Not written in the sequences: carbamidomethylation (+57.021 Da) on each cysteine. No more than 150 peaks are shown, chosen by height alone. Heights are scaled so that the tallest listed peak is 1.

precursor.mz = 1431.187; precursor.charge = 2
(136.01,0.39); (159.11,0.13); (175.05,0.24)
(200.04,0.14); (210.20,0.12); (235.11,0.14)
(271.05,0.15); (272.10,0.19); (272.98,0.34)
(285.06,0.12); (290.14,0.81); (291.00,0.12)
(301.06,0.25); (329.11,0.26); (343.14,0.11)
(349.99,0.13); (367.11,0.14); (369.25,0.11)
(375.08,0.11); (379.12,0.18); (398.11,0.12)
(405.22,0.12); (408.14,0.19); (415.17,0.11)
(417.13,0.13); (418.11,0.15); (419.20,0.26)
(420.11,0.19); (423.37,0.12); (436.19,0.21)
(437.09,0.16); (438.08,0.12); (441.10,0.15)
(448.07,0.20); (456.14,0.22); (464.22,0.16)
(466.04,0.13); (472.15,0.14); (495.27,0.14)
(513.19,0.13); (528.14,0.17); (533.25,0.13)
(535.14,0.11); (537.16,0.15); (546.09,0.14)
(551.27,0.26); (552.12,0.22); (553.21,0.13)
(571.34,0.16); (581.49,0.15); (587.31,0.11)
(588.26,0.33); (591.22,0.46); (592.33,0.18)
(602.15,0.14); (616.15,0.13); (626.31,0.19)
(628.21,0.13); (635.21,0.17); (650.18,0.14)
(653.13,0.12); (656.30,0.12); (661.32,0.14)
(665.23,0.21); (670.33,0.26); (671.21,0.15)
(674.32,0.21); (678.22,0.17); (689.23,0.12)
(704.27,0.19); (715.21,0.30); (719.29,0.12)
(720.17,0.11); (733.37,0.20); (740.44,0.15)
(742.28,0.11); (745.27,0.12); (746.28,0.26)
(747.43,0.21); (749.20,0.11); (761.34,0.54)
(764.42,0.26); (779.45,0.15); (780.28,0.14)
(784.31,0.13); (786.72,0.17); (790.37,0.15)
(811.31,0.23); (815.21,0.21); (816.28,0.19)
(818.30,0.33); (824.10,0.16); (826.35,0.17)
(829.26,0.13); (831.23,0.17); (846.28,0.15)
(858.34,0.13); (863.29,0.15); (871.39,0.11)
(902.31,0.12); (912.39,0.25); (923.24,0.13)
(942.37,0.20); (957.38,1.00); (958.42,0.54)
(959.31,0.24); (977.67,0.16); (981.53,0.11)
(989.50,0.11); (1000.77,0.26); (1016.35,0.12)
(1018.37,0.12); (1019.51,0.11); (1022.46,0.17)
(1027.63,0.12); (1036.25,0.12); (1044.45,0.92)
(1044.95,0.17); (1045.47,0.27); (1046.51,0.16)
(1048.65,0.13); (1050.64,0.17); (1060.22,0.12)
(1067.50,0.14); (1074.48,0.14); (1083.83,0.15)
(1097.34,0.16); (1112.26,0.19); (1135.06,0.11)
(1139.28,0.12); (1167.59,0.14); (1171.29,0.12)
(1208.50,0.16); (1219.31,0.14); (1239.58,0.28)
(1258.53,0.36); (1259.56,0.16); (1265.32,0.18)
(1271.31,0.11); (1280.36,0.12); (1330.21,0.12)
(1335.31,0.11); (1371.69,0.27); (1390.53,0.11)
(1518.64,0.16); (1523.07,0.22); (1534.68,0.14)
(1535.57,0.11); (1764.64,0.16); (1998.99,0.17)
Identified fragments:
- 175.05: y1+
- 290.14: y2+
- 405.22: y3+
- 591.22: y4+
- 704.27: y5+
- 761.34: y6+
- 957.38: y8+
- 1044.45: y9+
- 1258.53: y11+
- 1371.69: y12+
- 1534.68: y13+
- 1998.99: y17+
- 301.06: b3+
- 535.14: b5+
- 863.29: b8+
- 1097.34: b10+
- 272.10: y2-H2O+
- 846.28: b8-NH3+
- 272.98: a3+
- 136.01: imm. Y
- 592.33: y4+ M+1
- 958.42: y8+ M+1
- 1259.56: y11+ M+1
- 1535.57: y13+ M+1
Putative peptide: VSNAYTNIFSDDYLTLSPVGIWDDR (prob. 0.99)
Mods: none | Elemental formula: C129H189N31O43 | Theoretical neutral mass: 2860.3556 Da | Explained intensity: 28% | Protein: Hemolysin-type calcium-binding region (Tery_0424, Q119E0) | Position in protein: 207-231

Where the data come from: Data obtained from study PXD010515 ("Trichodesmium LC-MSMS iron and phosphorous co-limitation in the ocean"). The sample was taken from Trichodesmium erythraeum IMS101. Sample details: strain: IMS101. Proteins were digested with trypsin. Instrument of acquisition: Orbitrap Fusion. Fragment tolerance: 0.5 m/z.